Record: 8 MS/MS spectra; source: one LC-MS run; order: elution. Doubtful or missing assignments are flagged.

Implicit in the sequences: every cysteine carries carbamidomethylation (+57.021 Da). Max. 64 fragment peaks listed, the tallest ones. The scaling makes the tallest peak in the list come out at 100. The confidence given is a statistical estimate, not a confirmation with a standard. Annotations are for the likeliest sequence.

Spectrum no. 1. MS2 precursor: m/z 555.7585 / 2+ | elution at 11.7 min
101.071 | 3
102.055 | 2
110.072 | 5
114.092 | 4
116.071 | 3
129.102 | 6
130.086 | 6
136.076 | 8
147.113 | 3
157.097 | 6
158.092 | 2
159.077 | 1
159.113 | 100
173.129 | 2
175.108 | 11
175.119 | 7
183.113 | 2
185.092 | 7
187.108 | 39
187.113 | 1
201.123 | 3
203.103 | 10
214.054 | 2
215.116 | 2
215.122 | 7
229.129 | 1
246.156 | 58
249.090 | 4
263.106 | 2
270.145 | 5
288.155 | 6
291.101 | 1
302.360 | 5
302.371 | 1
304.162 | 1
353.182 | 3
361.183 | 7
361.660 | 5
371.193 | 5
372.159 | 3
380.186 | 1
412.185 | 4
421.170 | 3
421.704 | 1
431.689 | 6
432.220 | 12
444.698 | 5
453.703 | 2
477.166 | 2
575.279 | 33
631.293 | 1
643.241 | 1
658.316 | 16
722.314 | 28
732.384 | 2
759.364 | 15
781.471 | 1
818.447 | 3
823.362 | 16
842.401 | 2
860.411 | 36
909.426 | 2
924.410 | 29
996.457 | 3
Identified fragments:
175.119,y(1)
246.156,y(2)
361.183,y(3)
432.220,y(4)
575.279,y(5)
722.314,y(6)
361.660,y(6)++
823.362,y(7)
412.185,y(7)++
924.410,y(8)
187.108,b(2)
288.155,b(3)
158.092,y(1)-NH3
229.129,y(2)-NH3
658.316,y(6)-CH4SO
759.364,y(7)-CH4SO
380.186,y(7)-CH4SO++
860.411,y(8)-CH4SO
453.703,y(8)-H2O++
270.145,b(3)-H2O
371.193,b(4)-H2O
159.113,a(2)
173.129,int. VT-CO
175.108,int. TT-CO
183.113,int. VT-H2O
185.092,int. TT-H2O
201.123,int. VT
203.103,int. TT
249.090,int. TM(ox)
263.106,int. M(ox)E(me)-CO
291.101,int. M(ox)E(me)
477.166,int. M(ox)E(me)AD
Matches:
1. SVTTM(ox)E(me)ADAR (fairly high)
PTMs: oxidation on M5 and methylation on E6; Precursor error: +0.1 ppm; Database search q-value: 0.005; Residues whose order the peaks leave open: S1-V2

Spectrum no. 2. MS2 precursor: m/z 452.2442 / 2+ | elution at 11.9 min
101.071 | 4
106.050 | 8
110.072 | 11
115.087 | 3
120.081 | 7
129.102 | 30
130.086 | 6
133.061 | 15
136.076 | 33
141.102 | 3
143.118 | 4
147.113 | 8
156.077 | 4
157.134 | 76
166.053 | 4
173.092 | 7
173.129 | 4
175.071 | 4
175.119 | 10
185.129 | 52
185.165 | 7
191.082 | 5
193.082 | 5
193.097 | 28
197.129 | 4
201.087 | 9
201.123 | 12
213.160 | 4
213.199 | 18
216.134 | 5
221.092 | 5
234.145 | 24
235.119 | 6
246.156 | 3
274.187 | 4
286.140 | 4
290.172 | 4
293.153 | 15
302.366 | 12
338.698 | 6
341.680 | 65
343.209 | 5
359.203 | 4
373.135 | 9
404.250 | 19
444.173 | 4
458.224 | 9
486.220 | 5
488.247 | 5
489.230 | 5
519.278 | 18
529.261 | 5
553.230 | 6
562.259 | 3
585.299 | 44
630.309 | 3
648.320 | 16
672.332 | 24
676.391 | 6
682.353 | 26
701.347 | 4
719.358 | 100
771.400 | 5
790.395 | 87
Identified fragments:
147.113,y(1)
234.145,y(2)
404.250,y(4)
519.278,y(5)
648.320,y(6)
719.358,y(7)
790.395,y(8)
185.129,b(2)
129.102,y(1)-H2O
130.086,y(1)-NH3
216.134,y(2)-H2O
630.309,y(6)-H2O
701.347,y(7)-H2O
157.134,a(2)
173.092,int. AE-CO
173.129,int. IS-CO
201.087,int. AE
201.123,int. IS
286.140,int. N(deam)GI
373.135,int. AEN(deam)G
Matches:
1. IAAEN(deam)GISK (high)
PTMs: deamidation on N5; Precursor error: +3.2 ppm; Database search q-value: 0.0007; Residues whose order the peaks leave open: G6-I7

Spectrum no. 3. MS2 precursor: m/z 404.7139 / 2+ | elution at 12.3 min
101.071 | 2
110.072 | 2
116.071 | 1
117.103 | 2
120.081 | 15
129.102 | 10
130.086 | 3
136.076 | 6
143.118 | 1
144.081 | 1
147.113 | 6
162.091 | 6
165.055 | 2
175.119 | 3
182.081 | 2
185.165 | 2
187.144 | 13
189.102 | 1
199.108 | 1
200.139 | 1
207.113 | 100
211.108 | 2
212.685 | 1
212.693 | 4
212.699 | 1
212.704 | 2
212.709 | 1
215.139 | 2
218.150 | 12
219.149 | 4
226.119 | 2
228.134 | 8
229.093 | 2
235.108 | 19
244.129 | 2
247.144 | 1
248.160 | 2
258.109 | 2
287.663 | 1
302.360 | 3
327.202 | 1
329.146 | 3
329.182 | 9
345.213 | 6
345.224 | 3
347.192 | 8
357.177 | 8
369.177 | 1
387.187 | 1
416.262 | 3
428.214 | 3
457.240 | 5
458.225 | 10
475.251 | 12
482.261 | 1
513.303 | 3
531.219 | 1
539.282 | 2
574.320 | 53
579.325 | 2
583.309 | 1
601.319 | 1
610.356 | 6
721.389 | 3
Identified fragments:
147.113,y(1)
218.150,y(2)
347.192,y(3)
475.251,y(4)
574.320,y(5)
287.663,y(5)++
721.389,y(6)
235.108,b(2)
129.102,y(1)-H2O
130.086,y(1)-NH3
200.139,y(2)-H2O
329.182,y(3)-H2O
457.240,y(4)-H2O
458.225,y(4)-NH3
207.113,a(2)
219.149,int. FV-CO
228.134,int. VQ
247.144,int. FV
258.109,int. QE
329.146,int. QEA
357.177,int. VQE
428.214,int. VQEA
101.071,imm Q
120.081,imm F
Matches:
1. SFVQEAK (high)
PTMs: none; Precursor error: +0.7 ppm; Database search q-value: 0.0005; Residues whose order the peaks leave open: none

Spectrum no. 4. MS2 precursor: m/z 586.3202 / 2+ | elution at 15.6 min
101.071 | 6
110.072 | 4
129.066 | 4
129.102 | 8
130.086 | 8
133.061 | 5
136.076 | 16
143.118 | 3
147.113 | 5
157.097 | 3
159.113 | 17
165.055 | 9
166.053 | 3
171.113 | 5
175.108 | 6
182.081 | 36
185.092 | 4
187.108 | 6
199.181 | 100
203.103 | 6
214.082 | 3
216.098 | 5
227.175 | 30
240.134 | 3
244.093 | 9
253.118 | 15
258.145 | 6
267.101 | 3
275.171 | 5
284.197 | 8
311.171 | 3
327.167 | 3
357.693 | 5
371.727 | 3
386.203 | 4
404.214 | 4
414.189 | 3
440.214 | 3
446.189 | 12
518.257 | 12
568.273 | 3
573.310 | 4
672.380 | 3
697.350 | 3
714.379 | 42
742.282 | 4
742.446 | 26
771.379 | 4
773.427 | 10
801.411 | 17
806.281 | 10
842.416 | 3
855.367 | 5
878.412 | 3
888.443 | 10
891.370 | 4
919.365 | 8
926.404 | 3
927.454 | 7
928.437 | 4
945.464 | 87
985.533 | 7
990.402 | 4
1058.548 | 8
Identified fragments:
147.113,y(1)
275.171,y(2)
404.214,y(3)
518.257,y(4)
714.379,y(6)
357.693,y(6)++
801.411,y(7)
888.443,y(8)
945.464,y(9)
1058.548,y(10)
227.175,b(2)
284.197,b(3)
129.102,y(1)-H2O
130.086,y(1)-NH3
258.145,y(2)-NH3
386.203,y(3)-H2O
697.350,y(6)-NH3
927.454,y(9)-H2O
928.437,y(9)-NH3
199.181,a(2)
143.118,int. LG-CO
157.097,int. SP-CO
171.113,int. LG
185.092,int. SP
216.098,int. NE-CO
244.093,int. NE
311.171,int. PVN
440.214,int. PVNE
568.273,int. PVNEQ
101.071,imm Q
Matches:
1. LLGSSPVNEQK (high)
PTMs: none; Precursor error: +1.2 ppm; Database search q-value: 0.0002; Residues whose order the peaks leave open: P6-V7

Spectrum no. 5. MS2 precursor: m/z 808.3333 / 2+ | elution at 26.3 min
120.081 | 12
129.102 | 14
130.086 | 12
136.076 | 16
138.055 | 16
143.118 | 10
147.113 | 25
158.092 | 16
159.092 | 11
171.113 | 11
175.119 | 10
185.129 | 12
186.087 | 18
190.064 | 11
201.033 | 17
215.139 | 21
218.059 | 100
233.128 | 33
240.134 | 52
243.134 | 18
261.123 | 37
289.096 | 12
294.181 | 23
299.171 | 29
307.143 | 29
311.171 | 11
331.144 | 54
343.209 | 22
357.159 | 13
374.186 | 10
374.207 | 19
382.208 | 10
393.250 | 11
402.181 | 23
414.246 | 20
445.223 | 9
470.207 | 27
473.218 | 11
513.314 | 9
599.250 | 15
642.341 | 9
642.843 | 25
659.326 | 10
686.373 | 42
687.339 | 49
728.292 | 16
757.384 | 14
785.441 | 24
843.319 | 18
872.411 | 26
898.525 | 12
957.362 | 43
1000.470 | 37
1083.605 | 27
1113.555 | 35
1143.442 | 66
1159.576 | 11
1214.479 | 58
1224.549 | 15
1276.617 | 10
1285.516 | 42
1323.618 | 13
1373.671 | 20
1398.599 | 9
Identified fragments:
147.113,y(1)
307.143,y(2)
470.207,y(3)
599.250,y(4)
728.292,y(5)
843.319,y(6)
957.362,y(7)
1143.442,y(8)
1214.479,y(9)
1285.516,y(10)
1398.599,y(11)
218.059,b(2)
331.144,b(3)
402.181,b(4)
473.218,b(5)
129.102,y(1)-H2O
130.086,y(1)-NH3
190.064,a(2)
374.186,a(4)
445.223,a(5)
185.129,int. LA
136.076,imm Y
159.092,imm W
Matches:
1. GCLAAWNDEEYCK (high)
PTMs: only the fixed ones; Precursor error: +4.8 ppm; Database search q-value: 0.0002; Residues whose order the peaks leave open: G1-C2

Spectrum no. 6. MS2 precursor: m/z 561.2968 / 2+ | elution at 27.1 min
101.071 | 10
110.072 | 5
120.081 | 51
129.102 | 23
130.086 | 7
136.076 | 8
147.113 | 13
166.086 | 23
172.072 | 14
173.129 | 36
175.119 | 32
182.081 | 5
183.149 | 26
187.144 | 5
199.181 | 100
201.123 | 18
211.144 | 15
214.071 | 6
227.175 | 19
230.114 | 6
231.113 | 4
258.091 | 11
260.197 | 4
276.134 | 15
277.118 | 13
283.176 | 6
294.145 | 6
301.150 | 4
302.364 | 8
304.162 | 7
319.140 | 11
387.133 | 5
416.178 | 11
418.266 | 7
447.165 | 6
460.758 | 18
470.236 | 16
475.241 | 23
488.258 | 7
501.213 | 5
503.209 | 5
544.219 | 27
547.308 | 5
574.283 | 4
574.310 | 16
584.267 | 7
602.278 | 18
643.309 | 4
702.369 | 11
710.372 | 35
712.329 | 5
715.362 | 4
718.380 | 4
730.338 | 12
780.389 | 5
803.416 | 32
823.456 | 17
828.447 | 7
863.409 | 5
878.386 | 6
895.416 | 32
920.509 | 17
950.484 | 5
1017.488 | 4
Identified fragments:
166.086,y(1)
294.145,y(2)
780.389,y(7)
895.416,y(8)
227.175,b(2)
828.447,b(8)
276.134,y(2)-H2O
277.118,y(2)-NH3
878.386,y(8)-NH3
199.181,a(2)
301.150,int. DGK
416.178,int. DGKD
101.071,imm Q
120.081,imm F
Matches:
1. LIDGKDSVQF (medium)

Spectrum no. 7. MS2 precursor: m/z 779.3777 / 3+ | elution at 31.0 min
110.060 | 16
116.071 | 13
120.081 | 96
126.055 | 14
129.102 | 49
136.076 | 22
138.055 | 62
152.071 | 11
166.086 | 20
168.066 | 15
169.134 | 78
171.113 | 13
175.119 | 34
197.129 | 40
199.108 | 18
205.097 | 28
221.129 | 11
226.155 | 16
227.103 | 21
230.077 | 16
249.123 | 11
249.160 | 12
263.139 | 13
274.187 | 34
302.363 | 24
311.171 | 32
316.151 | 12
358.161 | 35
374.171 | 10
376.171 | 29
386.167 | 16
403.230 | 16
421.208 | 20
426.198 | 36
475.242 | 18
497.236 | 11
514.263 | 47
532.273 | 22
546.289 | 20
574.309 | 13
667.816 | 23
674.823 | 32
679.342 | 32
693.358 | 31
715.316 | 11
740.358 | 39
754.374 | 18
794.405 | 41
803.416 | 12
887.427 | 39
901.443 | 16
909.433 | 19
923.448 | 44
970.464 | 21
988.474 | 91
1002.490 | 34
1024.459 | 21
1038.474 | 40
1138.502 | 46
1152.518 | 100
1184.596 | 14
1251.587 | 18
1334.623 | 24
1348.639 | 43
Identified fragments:
175.119,y(1)
274.187,y(2)
403.230,y(3)
546.289,y(4)
693.358,y(5)
794.405,y(6)
923.448,y(7)
1038.474,y(8)
1152.518,y(9)
1251.587,y(10)
1348.639,y(11)
674.823,y(11)++
226.155,b(2)
514.263,b(5)
740.358,b(7)
887.427,b(8)
988.474,b(9)
1184.596,b(11)
497.236,b(5)-NH3
249.123,b(5)-NH3++
970.464,b(9)-H2O
169.134,int. PV-CO
171.113,int. TP-CO
197.129,int. PV
199.108,int. TP
227.103,int. PE
230.077,int. ND
311.171,int. PVN
374.171,int. PEF
386.167,int. PSSN
426.198,int. PVND
120.081,imm F
Matches:
1. KPSSNPEFTPVNDETFE(me)EVR (medium)

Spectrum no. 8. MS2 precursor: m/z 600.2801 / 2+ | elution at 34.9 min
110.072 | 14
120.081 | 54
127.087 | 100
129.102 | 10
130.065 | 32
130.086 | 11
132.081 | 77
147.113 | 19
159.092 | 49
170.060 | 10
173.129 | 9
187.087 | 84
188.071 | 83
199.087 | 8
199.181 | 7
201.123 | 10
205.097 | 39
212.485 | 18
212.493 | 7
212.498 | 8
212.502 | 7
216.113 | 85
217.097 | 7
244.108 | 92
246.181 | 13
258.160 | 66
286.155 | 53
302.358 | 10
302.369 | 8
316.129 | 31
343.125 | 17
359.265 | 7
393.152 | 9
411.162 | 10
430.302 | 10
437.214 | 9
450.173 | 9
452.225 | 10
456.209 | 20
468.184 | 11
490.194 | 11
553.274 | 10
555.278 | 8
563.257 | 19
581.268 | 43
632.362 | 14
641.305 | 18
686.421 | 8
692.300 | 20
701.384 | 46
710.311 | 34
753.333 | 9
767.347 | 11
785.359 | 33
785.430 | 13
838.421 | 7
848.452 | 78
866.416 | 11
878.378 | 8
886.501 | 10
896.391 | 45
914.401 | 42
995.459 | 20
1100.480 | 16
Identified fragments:
205.097,y(1)
641.305,y(5)
785.359,y(7)
914.401,y(8)
1100.480,y(9)
286.155,b(2)
753.333,b(7)
866.416,b(8)
995.459,b(9)
187.087,y(1)-H2O
316.129,y(2)-H2O
767.347,y(7)-H2O
896.391,y(8)-H2O
258.160,a(2)
838.421,a(8)
411.162,int. EGSH
437.214,int. HGLE
110.072,imm H
159.092,imm W
Matches:
1. VWEGSHGLEW (high)
PTMs: none; Precursor error: +4.1 ppm; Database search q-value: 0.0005; Residues whose order the peaks leave open: G4-S5, H6-G7

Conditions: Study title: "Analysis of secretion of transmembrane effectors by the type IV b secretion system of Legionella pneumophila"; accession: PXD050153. The specimen is from Legionella pneumophila. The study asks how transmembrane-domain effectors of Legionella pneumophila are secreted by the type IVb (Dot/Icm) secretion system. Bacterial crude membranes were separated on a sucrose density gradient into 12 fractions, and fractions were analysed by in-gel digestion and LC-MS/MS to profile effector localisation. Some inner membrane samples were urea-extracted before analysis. Protein digestion was performed with trypsin. Instrument used: Q Exactive. Fragmentation used: HCD.